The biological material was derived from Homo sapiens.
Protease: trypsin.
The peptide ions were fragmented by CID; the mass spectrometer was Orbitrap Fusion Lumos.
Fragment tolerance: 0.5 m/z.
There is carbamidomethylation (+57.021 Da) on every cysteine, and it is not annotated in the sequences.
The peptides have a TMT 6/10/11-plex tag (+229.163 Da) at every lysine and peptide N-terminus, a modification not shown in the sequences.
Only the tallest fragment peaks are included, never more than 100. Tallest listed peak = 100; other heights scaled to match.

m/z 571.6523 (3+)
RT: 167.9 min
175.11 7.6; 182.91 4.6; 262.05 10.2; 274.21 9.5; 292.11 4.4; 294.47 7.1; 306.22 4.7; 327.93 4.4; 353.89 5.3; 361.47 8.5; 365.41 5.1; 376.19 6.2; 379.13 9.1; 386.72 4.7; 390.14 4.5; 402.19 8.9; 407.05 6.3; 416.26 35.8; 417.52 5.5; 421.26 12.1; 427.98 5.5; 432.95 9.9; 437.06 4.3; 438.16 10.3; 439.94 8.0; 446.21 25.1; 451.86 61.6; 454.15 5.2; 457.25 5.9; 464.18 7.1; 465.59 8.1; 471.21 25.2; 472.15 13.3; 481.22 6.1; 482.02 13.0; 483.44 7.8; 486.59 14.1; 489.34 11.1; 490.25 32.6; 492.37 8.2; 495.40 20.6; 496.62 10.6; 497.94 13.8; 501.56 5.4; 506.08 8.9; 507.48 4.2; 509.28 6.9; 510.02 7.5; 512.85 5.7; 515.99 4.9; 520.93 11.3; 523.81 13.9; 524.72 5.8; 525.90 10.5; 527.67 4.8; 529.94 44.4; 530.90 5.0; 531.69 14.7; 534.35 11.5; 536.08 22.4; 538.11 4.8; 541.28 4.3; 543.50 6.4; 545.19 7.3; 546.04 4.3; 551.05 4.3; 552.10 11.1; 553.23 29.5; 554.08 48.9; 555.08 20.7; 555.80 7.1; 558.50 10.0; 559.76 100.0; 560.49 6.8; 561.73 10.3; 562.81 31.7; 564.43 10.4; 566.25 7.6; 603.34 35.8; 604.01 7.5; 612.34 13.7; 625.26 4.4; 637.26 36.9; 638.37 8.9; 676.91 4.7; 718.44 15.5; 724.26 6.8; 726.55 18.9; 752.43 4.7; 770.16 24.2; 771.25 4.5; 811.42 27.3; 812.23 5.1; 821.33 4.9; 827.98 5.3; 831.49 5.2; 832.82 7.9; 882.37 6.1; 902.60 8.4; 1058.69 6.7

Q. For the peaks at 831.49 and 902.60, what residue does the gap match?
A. Between the peaks lies a gap of 71.11, matching alanine (A), for which the residue mass is 71.04.

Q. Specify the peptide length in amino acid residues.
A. It contains 13 residues.

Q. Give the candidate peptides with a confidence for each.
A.
1. VLEFLASSFEVSR [0.99]

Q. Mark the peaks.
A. y1 (175.11), y2 (262.05), y4 (490.25), y5 (637.26), y6 (724.26), y7 (811.42), y8 (882.37), b4 (718.44), b5 (831.49), b5++ (416.26), b6 (902.60), b6++ (451.86), b7++ (495.40), b9++ (612.34), b11++ (726.55), b12++ (770.16), y10-H2O++ (562.81), b8-H2O++ (529.94), b9-H2O++ (603.34), y5 13C (638.37), y7 13C (812.23)

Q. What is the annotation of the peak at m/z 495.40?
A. The annotation at m/z 495.40 is b7++, which stands for the first 7 residues (VLEFLAS), charge 2+.

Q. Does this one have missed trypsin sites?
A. None were missed.

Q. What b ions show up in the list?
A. b4, b5, b6, b7, b9, b11 and b12.